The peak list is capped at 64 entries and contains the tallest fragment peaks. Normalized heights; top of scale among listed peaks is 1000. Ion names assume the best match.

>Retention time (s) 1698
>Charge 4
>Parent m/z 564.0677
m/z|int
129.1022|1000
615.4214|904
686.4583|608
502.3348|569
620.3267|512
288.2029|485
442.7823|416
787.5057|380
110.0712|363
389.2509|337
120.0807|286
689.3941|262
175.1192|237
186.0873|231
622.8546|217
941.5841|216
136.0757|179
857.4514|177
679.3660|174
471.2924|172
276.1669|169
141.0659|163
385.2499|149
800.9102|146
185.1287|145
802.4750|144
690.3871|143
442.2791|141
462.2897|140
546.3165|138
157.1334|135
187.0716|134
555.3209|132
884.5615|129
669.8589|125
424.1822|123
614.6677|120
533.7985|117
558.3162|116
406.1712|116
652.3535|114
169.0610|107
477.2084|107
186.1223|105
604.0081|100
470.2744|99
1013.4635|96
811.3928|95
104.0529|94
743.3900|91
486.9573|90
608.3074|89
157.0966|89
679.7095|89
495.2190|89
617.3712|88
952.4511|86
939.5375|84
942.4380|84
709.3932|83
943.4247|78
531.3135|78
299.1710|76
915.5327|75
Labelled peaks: 175.1192 is y1 | 288.2029 is y2 | 689.3941 is y6 | 802.4750 is y7 | 939.5375 is y8 | 470.2744 is y8^2 | 620.3267 is y11^2 | 669.8589 is y12^2 | 743.3900 is y13^2 | 800.9102 is y14^2 | 857.4514 is y15^2 | 614.6677 is y16^3 | 186.0873 is b2 | 299.1710 is b3 | 915.5327 is b8 | 169.0610 is b2-NH3 | 110.0712 is imm. H | 120.0807 is imm. F
Peptide call: ANIIKIDFVGNEHISAKDLR
Probability correct: 99%
Modifications: none
Theoretical neutral mass: 2252.2277 Da
Mass error: +6.2 ppm
Backbone bonds with an ion: 13 of 19
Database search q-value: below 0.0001
Species: Akkermansia muciniphila
Precursor neutral mass: 2252.242 Da
Probably co-isolated: ADGPTALILTR (2+), giving 187.0716 is b2 | 276.1669 is y2 | 389.2509 is y3 | 502.3348 is y4 | 615.4214 is y5 | 686.4583 is y6 | 787.5057 is y7 | 884.5615 is y8 | 941.5841 is y9

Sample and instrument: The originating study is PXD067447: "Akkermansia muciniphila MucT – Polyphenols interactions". Origin (species): Akkermansia muciniphila ATCC BAA-835. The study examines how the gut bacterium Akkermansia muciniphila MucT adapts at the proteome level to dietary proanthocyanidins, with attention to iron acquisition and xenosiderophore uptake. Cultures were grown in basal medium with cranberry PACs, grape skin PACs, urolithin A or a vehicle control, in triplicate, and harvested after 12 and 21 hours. Recorded for this sample: strain: MucT (ATCC BAA-835); material: cells; medium: basal medium; treatment: vehicle control; time: 12 h. Peptides were produced with trypsin as the protease. Recorded with HCD fragmentation (instrument: Orbitrap Exploris 480).